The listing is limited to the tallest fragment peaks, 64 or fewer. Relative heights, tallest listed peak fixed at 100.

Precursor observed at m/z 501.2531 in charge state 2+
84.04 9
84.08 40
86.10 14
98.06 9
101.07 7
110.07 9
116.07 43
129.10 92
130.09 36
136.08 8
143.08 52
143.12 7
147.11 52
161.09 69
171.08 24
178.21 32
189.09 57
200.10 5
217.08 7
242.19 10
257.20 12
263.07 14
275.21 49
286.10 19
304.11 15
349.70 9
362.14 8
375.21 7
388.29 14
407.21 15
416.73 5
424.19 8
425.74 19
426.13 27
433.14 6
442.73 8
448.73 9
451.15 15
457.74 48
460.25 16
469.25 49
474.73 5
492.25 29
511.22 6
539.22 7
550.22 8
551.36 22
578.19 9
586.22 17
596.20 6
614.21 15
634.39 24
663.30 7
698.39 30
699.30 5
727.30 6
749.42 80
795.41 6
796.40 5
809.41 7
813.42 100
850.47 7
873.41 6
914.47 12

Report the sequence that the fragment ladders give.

Precursor: m/z 501.2531; charge: 2+; neutral mass: 1000.492 Da.

Here is the y series, read from the C-terminus and starting from water plus a proton (19.018):
y1 147.11: +128.09 = K
y2 275.21: +128.10 = K
y3 388.29: +113.08 = L/I
y4 551.36: +163.07 = Y
y5 698.39: +147.03 = M(+15.99)
y6 813.42: +115.03 = D
y7 914.47: +101.05 = T
How far from the last y ion to MH+? 87.03 = S

b series, N-terminal end first, starting from the mass of a proton (1.007):
b2 189.09: +188.08 = possibly S + T (order not shown)
b3 304.11: +115.02 = D
b4 451.15: +147.04 = M(+15.99)
b5 614.21: +163.06 = Y
b6 727.30: +113.09 = L/I
MH+ - H2O - last b ion: 256.19 = perhaps K + K

Record: peptide STDM[+15.9949]YIKK, matched; mass 1000.490 Da, calculated. The steps do not tell L from I, so the letters chosen there are not shown by the ladders.

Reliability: firm
Assigned peaks: 147.11 y1 +K | 275.21 y2 +K | 388.29 y3 +I | 551.36 y4 +Y | 698.39 y5 +M[+15.9949] | 349.70 y5²⁺ | 813.42 y6 +D | 407.21 y6²⁺ | 914.47 y7 +T | 457.74 y7²⁺ | 189.09 b2 +ST | 304.11 b3 +D | 451.15 b4 +M[+15.9949] | 614.21 b5 +Y | 727.30 b6 +I | 129.10 y1-H2O | 130.09 y1-NH3 | 257.20 y2-H2O | 634.39 y5-CH4SO | 749.42 y6-CH4SO | 795.41 y6-H2O | 796.40 y6-NH3 | 375.21 y6-CH4SO²⁺ | 850.47 y7-CH4SO | 425.74 y7-CH4SO²⁺ | 448.73 y7-H2O²⁺ | 171.08 b2-H2O | 286.10 b3-H2O | 433.14 b4-H2O | 550.22 b5-CH4SO | 596.20 b5-H2O | 663.30 b6-CH4SO | 161.09 a2 | 586.22 a5 | 699.30 a6 | 469.25 precursor-CH4SO²⁺ | 492.25 precursor-H2O²⁺ | 217.08 internal TD | 242.19 internal IK | 263.07 internal DM[+15.9949] | 424.19 internal M[+15.9949]YI | 426.13 internal DM[+15.9949]Y | 539.22 internal DM[+15.9949]YI | 84.08 immonium K-NH3 | 86.10 immonium L/I | 136.08 immonium Y